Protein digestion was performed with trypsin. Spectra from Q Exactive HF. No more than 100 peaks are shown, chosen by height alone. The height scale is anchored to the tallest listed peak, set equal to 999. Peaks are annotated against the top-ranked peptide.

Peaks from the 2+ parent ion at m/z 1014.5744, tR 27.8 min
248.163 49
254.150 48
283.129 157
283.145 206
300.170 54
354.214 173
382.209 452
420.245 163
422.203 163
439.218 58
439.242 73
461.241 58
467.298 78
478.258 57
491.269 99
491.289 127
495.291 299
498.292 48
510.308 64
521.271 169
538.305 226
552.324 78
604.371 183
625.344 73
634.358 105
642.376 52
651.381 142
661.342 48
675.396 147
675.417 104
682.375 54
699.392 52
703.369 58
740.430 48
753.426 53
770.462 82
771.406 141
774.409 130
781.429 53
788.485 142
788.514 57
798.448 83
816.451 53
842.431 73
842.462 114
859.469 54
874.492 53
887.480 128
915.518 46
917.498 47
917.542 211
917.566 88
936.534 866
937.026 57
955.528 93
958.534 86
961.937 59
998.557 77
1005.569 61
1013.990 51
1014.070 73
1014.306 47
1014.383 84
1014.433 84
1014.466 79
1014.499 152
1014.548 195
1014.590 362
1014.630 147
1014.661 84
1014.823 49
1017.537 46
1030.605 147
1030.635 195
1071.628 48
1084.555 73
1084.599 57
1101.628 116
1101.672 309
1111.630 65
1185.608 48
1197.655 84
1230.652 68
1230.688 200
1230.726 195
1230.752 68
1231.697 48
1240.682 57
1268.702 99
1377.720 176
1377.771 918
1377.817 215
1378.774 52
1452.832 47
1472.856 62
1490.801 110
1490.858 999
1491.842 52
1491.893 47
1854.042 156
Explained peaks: 248.16 (y2); 254.15 (b3); 382.21 (VPAN internal); 420.25 (y4); 422.20 (b5-17); 461.24 (IFEA internal); 491.29 (y5); 510.31 (a6); 521.27 (b6-17); 538.31 (b6); 604.37 (y6); 634.36 (b7-17); 651.38 (b7); 675.40 (y7); 770.46 (y8-18); 781.43 (b8-17); 788.49 (y8); 798.45 (b8); 917.54 (y9); 936.53 (y18(2+)); 1005.57 (p-18(2+)); 1030.61 (y10); 1101.67 (y11); 1111.63 (b11); 1230.69 (y12); 1231.70 (y12+i); 1240.68 (b12); 1377.77 (y13); 1378.77 (y13+i); 1472.86 (y14-18); 1490.86 (y14); 1854.04 (y18-18)
Shortlist:
  GVPANVIFEALELALATATK: 99%
Modified residues: none | Monoisotopic mass: 2027.1303 Da | Mass error: +1.9 ppm | Bond coverage: 14 of 19 | Neutral mass: 2027.134 Da | Order taken from the database: G1-V2, A4-V6, T17-A18, T19-K20